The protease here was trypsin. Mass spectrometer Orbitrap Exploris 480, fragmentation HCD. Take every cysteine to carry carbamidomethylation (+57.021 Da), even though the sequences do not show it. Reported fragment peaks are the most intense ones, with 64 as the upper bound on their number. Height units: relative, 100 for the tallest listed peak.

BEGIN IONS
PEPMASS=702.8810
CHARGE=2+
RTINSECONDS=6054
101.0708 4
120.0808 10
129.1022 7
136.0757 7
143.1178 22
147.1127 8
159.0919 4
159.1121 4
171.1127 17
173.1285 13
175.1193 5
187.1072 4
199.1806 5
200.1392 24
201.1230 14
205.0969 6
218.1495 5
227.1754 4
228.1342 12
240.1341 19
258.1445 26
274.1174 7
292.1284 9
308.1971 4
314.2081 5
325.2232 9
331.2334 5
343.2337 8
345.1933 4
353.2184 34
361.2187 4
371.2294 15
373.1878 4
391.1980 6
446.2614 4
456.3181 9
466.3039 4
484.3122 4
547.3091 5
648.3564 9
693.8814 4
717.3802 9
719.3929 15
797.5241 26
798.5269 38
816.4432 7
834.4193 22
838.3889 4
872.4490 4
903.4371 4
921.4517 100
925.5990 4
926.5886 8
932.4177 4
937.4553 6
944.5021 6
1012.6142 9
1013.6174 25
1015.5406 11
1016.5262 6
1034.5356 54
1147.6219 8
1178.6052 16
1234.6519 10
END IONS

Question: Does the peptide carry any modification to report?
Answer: None to report.

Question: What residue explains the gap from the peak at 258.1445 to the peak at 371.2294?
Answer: Peak-to-peak difference 113.0849; matches leucine or isoleucine (L/I), residue mass 113.0841.

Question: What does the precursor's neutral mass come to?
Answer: 1403.747 Da, which is the difference m/z − 1.00728 multiplied by 2.

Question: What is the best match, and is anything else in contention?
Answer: GLSLLSDATTDLAK
Conf.: 0.99

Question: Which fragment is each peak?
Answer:
- 129.1022: y(1)-H2O
- 143.1178: a(2)
- 147.1127: y(1)
- 171.1127: b(2)
- 199.1806: internal LL-CO
- 200.1392: y(2)-H2O
- 201.1230: y(2)-NH3
- 218.1495: y(2)
- 227.1754: internal LL
- 240.1341: b(3)-H2O
- 258.1445: b(3)
- 314.2081: y(3)-NH3
- 331.2334: y(3)
- 343.2337: a(4)
- 353.2184: b(4)-H2O
- 371.2294: b(4)
- 446.2614: y(4)
- 456.3181: a(5)
- 466.3039: b(5)-H2O
- 484.3122: b(5)
- 547.3091: y(5)
- 648.3564: y(6)
- 693.8814: precursor-H2O++
- 719.3929: y(7)
- 834.4193: y(8)
- 903.4371: y(9)-H2O
- 921.4517: y(9)
- 1016.5262: y(10)-H2O
- 1034.5356: y(10)
- 1147.6219: y(11)
- 1234.6519: y(12)
Looks chimeric with: FGSVSQPLLLSVR, 2+, precursor 701.91. Ions: y(1) 175.1193, b(2) 205.0969, b(3) 292.1284, y(3) 361.2187, b(4) 391.1980, y(7) 797.5241, y(9) 1012.6142